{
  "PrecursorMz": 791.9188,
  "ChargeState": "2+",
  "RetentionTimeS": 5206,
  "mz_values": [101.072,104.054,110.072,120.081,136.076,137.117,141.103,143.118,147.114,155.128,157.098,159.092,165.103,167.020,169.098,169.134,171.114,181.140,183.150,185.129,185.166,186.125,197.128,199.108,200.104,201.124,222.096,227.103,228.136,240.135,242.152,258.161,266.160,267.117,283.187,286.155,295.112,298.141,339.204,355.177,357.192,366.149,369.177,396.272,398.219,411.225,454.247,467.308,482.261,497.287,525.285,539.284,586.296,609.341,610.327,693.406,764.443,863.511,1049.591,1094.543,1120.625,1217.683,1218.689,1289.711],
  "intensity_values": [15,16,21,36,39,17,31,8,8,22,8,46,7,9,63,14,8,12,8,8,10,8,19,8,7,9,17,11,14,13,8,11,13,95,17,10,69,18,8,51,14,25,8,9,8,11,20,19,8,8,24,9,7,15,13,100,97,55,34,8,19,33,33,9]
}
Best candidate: MYAPAWVAPEALQK(+8.01) (99%)
Formula: C68[13C]6H111N15[15N]2O19S; Theoretical neutral mass: 1581.8105 Da; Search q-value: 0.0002; Source protein: Scaffold protein ILK (ILK, Q13418)
Identified fragments: imm. Q 101.072 | imm. M 104.054 | imm. Y 136.076 | y1-H2O 137.117 | internal AP-CO 141.103 | internal VA-CO 143.118 | y1 155.128 | imm. W 159.092 | internal AP 169.098 | internal VA 171.114 | internal AL 185.129 | internal PE-CO 199.108 | internal PE 227.103 | internal APA 240.135 | internal LQ 242.152 | internal WV-CO 258.161 | y2-NH3 266.160 | a2 267.117 | y2 283.187 | internal WV 286.155 | b2 295.112 | internal APE 298.141 | internal PAW 355.177 | internal AWV 357.192 | b3 366.149 | internal APEA 369.177 | y3 396.272 | internal PEAL 411.225 | internal PAWV 454.247 | y4 467.308 | internal PAWVA 525.285 | internal PEALQ 539.284 | y11++ 609.341 | y6 693.406 | y7 764.443 | y8 863.511 | y9 1049.591 | y10 1120.625 | y11 1217.683 | y11 isotope 1218.689

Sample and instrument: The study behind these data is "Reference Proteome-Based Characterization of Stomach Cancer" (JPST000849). Source species: Homo sapiens. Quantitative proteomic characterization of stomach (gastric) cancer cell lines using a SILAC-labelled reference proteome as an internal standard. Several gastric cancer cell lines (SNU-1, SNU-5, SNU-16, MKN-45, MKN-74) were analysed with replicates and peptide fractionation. Sample details: strain: SNU-16; material: cells; health: stomach cancer; fraction: fraction 6. The protein sample was treated with trypsin for digestion. Spectra were recorded on Q Exactive using HCD fragmentation.